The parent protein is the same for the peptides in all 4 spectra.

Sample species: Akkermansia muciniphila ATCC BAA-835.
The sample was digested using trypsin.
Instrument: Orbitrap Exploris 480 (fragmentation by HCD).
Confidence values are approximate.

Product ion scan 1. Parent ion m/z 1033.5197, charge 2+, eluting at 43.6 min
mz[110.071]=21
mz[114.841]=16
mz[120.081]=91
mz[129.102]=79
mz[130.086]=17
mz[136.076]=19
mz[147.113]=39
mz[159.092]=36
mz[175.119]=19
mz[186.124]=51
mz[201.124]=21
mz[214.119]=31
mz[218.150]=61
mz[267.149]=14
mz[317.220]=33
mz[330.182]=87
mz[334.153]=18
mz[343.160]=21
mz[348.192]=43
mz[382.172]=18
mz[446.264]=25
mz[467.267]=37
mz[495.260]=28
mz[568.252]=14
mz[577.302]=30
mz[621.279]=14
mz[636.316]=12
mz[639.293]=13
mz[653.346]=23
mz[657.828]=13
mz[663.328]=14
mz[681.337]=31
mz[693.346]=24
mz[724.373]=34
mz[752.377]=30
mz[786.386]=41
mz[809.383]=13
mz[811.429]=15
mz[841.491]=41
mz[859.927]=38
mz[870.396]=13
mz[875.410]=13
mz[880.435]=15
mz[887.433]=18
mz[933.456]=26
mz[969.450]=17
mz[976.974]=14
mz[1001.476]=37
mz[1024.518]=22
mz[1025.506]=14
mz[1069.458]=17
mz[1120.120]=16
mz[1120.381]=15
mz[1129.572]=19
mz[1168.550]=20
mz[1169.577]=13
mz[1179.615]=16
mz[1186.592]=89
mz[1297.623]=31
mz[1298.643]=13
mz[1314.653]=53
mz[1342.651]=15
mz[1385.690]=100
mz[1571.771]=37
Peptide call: LSFFWAQGKNYFMEVAK - 0.99
Peaks accounted for: 120.081 (imm F) | 129.102 (y1-H2O) | 130.086 (y1-NH3) | 136.076 (imm Y) | 147.113 (y1) | 159.092 (imm W) | 186.124 (internal-GK) | 201.124 (b2) | 218.150 (y2) | 317.220 (y3) | 330.182 (b3-H2O) | 334.153 (internal-FW) | 348.192 (b3) | 446.264 (y4) | 467.267 (a4) | 495.260 (b4) | 568.252 (internal-SFFW) | 577.302 (y5) | 653.346 (a5) | 657.828 (y11++) | 663.328 (b5-H2O) | 681.337 (b5) | 693.346 (y12++) | 724.373 (y6) | 752.377 (b6) | 786.386 (y13++) | 859.927 (y14++) | 875.410 (b14++) | 880.435 (b7) | 887.433 (y7) | 933.456 (y15++) | 976.974 (y16++) | 1001.476 (y8) | 1024.518 (precursor-H2O++) | 1129.572 (y9) | 1169.577 (y10-NH3) | 1186.592 (y10) | 1297.623 (y11-NH3) | 1314.653 (y11) | 1342.651 (b11) | 1385.690 (y12) | 1571.771 (y13)

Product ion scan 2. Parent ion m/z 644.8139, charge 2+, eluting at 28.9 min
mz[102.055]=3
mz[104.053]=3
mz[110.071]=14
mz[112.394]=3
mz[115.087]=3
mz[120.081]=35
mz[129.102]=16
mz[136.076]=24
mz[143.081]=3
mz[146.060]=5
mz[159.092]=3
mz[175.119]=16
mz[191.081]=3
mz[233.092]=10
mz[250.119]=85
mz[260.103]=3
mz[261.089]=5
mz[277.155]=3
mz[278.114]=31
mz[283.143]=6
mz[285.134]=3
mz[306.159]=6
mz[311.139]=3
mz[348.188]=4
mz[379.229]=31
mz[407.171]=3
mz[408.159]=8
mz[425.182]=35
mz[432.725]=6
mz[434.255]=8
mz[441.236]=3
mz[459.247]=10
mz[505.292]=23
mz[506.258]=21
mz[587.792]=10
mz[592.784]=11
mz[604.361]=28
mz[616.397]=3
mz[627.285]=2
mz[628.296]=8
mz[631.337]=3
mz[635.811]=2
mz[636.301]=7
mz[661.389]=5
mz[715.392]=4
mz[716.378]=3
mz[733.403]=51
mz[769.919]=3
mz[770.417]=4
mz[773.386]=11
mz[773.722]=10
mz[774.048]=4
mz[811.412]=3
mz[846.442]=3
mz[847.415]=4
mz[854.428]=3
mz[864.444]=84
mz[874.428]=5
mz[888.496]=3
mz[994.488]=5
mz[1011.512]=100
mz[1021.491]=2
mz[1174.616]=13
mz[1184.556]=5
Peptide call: NYFMEVAKMR - 0.99
Peaks accounted for: 102.055 (imm E) | 104.053 (imm M) | 120.081 (imm F) | 136.076 (imm Y) | 175.119 (y1) | 250.119 (a2) | 260.103 (b2-H2O) | 261.089 (b2-NH3) | 278.114 (b2) | 283.143 (internal-YF-CO) | 306.159 (y2) | 311.139 (internal-YF) | 407.171 (b3-H2O) | 408.159 (b3-NH3) | 425.182 (b3) | 432.725 (y7++) | 434.255 (y3) | 505.292 (y4) | 506.258 (y8++) | 587.792 (y9++) | 604.361 (y5) | 635.811 (precursor-H2O++) | 636.301 (precursor-NH3++) | 715.392 (y6-H2O) | 716.378 (y6-NH3) | 733.403 (y6) | 847.415 (y7-NH3) | 864.444 (y7) | 994.488 (y8-NH3) | 1011.512 (y8)

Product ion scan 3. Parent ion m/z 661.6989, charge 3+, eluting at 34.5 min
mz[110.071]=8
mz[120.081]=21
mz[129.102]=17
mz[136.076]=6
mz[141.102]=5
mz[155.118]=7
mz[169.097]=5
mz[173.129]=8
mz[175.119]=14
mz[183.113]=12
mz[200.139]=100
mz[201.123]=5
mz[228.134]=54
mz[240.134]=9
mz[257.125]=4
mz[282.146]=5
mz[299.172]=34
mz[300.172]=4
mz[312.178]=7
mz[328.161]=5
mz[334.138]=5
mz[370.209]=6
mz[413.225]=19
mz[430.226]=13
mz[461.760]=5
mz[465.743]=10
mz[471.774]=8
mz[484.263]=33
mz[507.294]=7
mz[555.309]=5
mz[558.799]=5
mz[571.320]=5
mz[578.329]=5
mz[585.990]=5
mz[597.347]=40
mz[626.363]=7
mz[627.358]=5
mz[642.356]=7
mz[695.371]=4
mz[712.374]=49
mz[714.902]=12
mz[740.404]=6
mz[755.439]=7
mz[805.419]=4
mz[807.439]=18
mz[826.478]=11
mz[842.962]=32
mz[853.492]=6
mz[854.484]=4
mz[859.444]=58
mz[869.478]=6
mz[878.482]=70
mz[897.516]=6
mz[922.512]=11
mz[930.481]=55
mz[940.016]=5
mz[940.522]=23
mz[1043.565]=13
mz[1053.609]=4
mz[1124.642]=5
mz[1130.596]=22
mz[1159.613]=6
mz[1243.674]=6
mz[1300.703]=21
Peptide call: NLAAGQKGLSIAFDLATHR - 0.99
Peaks accounted for: 110.071 (imm H) | 120.081 (imm F) | 173.129 (internal-LS-CO) | 175.119 (y1) | 183.113 (internal-LS-H2O) | 200.139 (a2) | 201.123 (internal-LS) | 228.134 (b2) | 257.125 (internal-AGQ) | 282.146 (b3-NH3) | 299.172 (b3) | 312.178 (y2) | 328.161 (internal-AAGQ) | 334.138 (internal-AFD) | 370.209 (b4) | 413.225 (y3) | 430.226 (y7++) | 461.760 (b10-H2O++) | 465.743 (y8++) | 484.263 (y4) | 585.990 (y17+++) | 597.347 (y5) | 627.358 (b13-H2O++) | 712.374 (y6) | 714.902 (y13++) | 740.404 (b8) | 807.439 (y15++) | 842.962 (y16++) | 853.492 (b9) | 859.444 (y7) | 869.478 (y17-H2O++) | 878.482 (y17++) | 922.512 (b10-H2O) | 930.481 (y8) | 940.522 (b10) | 1043.565 (y9) | 1053.609 (b11) | 1124.642 (b12) | 1130.596 (y10) | 1243.674 (y11) | 1300.703 (y12)

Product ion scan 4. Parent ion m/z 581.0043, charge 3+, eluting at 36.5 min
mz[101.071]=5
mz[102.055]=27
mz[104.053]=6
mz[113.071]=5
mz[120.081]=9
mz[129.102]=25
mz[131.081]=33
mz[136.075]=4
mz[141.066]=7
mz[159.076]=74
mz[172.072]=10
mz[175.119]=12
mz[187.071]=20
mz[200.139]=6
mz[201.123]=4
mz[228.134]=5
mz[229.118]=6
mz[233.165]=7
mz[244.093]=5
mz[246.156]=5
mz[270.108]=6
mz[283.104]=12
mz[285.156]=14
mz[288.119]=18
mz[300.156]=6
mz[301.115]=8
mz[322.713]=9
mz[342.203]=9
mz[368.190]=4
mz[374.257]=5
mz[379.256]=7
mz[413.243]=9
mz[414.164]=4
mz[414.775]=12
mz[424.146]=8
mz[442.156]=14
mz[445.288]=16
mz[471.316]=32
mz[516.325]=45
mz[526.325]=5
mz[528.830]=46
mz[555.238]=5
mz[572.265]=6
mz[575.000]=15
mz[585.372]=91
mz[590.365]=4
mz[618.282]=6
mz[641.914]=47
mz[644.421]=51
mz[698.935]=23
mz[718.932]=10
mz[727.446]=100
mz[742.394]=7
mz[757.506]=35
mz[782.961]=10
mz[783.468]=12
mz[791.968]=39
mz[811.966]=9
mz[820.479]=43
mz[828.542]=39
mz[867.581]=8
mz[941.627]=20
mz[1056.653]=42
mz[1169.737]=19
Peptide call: TGEGNLLDLAIKAAKAR - 0.99
Peaks accounted for: 102.055 (imm E) | 131.081 (a2) | 141.066 (b2-H2O) | 159.076 (b2) | 172.072 (internal-GN) | 175.119 (y1) | 187.071 (internal-GE) | 200.139 (internal-KA) | 201.123 (internal-LD-CO) | 228.134 (internal-NL) | 229.118 (internal-LD) | 244.093 (internal-GEG) | 246.156 (y2) | 270.108 (b3-H2O) | 283.104 (internal-EGN-H2O) | 285.156 (internal-GNL) | 288.119 (b3) | 300.156 (internal-DLA) | 301.115 (internal-EGN) | 322.713 (y6++) | 342.203 (internal-LLD) | 379.256 (y7++) | 413.243 (internal-LDLA) | 414.775 (y8++) | 442.156 (b5-NH3) | 445.288 (y4) | 471.316 (y9++) | 516.325 (y5) | 528.830 (y10++) | 555.238 (b6-NH3) | 572.265 (b6) | 575.000 (precursor-H2O+++) | 585.372 (y11++) | 641.914 (y12++) | 644.421 (y6) | 698.935 (y13++) | 718.932 (y14-NH3++) | 727.446 (y14++) | 757.506 (y7) | 782.961 (y15-H2O++) | 783.468 (y15-H2O++ 13C) | 791.968 (y15++) | 811.966 (y16-NH3++) | 820.479 (y16++) | 828.542 (y8) | 941.627 (y9) | 1056.653 (y10) | 1169.737 (y11)

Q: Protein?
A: methylmalonyl-CoA mutase (Amuc_1983, B2UNS8).

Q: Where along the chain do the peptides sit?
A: NLAAGQKGLSIAFDLATHR (96-114), LSFFWAQGKNYFMEVAK (275-291), NYFMEVAKMR (284-293), TGEGNLLDLAIKAAKAR (512-528).

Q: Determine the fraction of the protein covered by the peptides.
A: 55 out of 714 residues (8%).